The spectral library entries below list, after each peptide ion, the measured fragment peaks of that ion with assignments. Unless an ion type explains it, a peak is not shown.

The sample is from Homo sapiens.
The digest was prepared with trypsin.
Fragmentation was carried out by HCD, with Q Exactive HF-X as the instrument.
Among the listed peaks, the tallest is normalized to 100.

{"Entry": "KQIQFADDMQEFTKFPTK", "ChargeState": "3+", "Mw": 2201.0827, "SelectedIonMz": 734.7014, "peakList": [
  {"mz": 214.155, "intensity": 13, "assignment": "int. QI-CO"},
  {"mz": 230.150, "intensity": 23, "assignment": "y2-H2O"},
  {"mz": 239.150, "intensity": 27, "assignment": "b2-H2O"},
  {"mz": 240.133, "intensity": 37, "assignment": "b2-NH3"},
  {"mz": 242.150, "intensity": 31, "assignment": "int. QI"},
  {"mz": 248.161, "intensity": 19, "assignment": "y2"},
  {"mz": 257.161, "intensity": 20, "assignment": "b2"},
  {"mz": 258.109, "intensity": 16, "assignment": "int. QE"},
  {"mz": 345.214, "intensity": 100, "assignment": "y3"},
  {"mz": 370.247, "intensity": 24, "assignment": "b3"},
  {"mz": 481.274, "intensity": 12, "assignment": "b4-NH3"},
  {"mz": 490.269, "intensity": 13, "assignment": "y8-H2O++"},
  {"mz": 492.283, "intensity": 51, "assignment": "y4"},
  {"mz": 498.304, "intensity": 19, "assignment": "b4"},
  {"mz": 554.788, "intensity": 18, "assignment": "y9-NH3++"},
  {"mz": 620.378, "intensity": 16, "assignment": "y5"},
  {"mz": 645.374, "intensity": 18, "assignment": "b5"},
  {"mz": 686.330, "intensity": 18, "assignment": "y11++"},
  {"mz": 716.402, "intensity": 23, "assignment": "b6"},
  {"mz": 721.428, "intensity": 41, "assignment": "y6"},
  {"mz": 729.025, "intensity": 21, "assignment": "precursor-NH3+++"},
  {"mz": 779.367, "intensity": 22, "assignment": "y13++"},
  {"mz": 831.426, "intensity": 19, "assignment": "b7"},
  {"mz": 852.899, "intensity": 23, "assignment": "y14++"},
  {"mz": 868.490, "intensity": 49, "assignment": "y7"},
  {"mz": 907.924, "intensity": 30, "assignment": "y15-H2O++"},
  {"mz": 929.445, "intensity": 16, "assignment": "b15++"},
  {"mz": 946.463, "intensity": 94, "assignment": "b8"},
  {"mz": 973.472, "intensity": 17, "assignment": "y16++"},
  {"mz": 979.516, "intensity": 14, "assignment": "y8-H2O"},
  {"mz": 997.533, "intensity": 56, "assignment": "y8"},
  {"mz": 1037.515, "intensity": 12, "assignment": "y17++"},
  {"mz": 1077.492, "intensity": 35, "assignment": "b9"},
  {"mz": 1108.557, "intensity": 13, "assignment": "y9-NH3"},
  {"mz": 1125.586, "intensity": 15, "assignment": "y9"}
]}
Certainty: firm